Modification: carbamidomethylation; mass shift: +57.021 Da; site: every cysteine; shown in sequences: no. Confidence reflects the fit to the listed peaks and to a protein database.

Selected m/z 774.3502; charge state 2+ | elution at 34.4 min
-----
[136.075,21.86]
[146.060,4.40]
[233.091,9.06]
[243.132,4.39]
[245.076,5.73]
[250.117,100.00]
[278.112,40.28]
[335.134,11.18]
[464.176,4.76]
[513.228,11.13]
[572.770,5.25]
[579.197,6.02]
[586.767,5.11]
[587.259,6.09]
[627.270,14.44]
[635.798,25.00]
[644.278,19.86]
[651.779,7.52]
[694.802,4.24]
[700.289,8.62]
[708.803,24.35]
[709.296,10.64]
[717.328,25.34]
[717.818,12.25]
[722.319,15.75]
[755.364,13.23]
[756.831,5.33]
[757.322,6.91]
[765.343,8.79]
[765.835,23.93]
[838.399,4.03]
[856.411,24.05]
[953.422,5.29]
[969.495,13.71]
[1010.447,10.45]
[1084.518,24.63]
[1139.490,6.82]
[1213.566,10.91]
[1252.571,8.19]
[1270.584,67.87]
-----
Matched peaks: 250.117 [a2], 1270.584 [y11], 278.112 [b2], 717.328 [y12^2], 635.798 [y11^2], 1084.518 [y9], 708.803 [b12^2], 856.411 [y7], 765.835 [precursor-NH3^2], 136.075 [imm Y], 644.278 [b11^2], 627.270 [y5], 969.495 [y8], 755.364 [y6], 335.134 [b3], 513.228 [y4], 1213.566 [y10], 765.343 [precursor-H2O^2], 700.289 [b12-NH3^2], 1252.571 [y11-H2O], 579.197 [b5], 245.076 [internal ED], 586.767 [b10^2], 464.176 [b4], 243.132 [y2-H2O], 838.399 [y7-H2O]
Peptide matches: {"NYGEDLTKNHDEL": 0.99}
Calculated monoisotopic mass: 1546.6900 Da; Matched intensity: 83%; Backbone bonds with an ion: 12 of 12; Protein match: Reticulocalbin-1 (RCN1, Q15293); Protein's organism: Homo sapiens; Measured neutral mass: 1546.686 Da

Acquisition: The material is from Homo sapiens. Precursors were fragmented using HCD.